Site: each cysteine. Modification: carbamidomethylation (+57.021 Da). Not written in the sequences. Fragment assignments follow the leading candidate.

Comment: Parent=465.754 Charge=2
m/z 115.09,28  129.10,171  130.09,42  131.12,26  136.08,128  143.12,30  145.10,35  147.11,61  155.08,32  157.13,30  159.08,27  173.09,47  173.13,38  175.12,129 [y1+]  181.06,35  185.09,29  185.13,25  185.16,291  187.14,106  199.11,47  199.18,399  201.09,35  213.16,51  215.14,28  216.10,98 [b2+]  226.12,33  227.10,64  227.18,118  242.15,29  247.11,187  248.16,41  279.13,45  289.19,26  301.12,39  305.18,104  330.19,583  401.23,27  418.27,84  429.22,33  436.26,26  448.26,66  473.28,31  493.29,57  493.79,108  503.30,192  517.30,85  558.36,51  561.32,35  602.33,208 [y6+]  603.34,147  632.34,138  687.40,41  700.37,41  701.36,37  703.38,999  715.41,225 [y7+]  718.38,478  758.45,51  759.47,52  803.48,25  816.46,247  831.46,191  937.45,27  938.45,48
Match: SQIGGELAR 90%
Modifications: none
Molecular formula: C38H67N13O14
Source protein: Uncharacterized oxidoreductase Rv2073c (Rv2073c, P9WGR3)
Residues: 16-24
Protein's organism: Mycobacterium tuberculosis
Measured neutral mass: 929.493 Da
Order not fixed by the main ion series: S1-Q2, G4-A8
Probable co-eluting peptide: VLDGQLGTK, 2+, precursor 465.77. Ions: y1+ 147.11, b2+ 213.16, y2+ 248.16, y3+ 305.18, y4+ 418.27, y6+ 603.34, y7+ 718.38, y8+ 831.46

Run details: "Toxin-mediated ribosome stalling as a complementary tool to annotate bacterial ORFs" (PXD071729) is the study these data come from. Material from Mycobacterium tuberculosis H37Rv was analysed. The proteins underwent trypsin digestion. Spectrometer: Orbitrap Eclipse.